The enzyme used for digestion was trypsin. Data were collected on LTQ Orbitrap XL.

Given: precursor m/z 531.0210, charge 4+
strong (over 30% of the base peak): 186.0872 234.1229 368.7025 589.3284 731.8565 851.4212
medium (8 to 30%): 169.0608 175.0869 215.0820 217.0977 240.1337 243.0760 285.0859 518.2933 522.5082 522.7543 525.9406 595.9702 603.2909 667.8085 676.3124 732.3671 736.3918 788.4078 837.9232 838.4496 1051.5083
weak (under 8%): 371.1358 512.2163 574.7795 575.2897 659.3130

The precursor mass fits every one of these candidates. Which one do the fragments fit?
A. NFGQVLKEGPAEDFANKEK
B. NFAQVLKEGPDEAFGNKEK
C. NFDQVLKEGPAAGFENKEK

NFGQVLKEGPAEDFANKEK, option A. b and y ions with a match: 13 for A, 1 for B and 2 for C.

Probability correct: 99%
Peak annotations: 518.2933 [y4]; 589.3284 [y5]; 736.3918 [y6]; 368.7025 [y6++]; 851.4212 [y7]; 1051.5083 [y9]; 574.7795 [y10++]; 603.2909 [y11++]; 667.8085 [y12++]; 731.8565 [y13++]; 788.4078 [y14++]; 525.9406 [y14+++]; 837.9232 [y15++]; 659.3130 [y12-NH3++]; 234.1229 [a2]; 186.0872 [int GQ]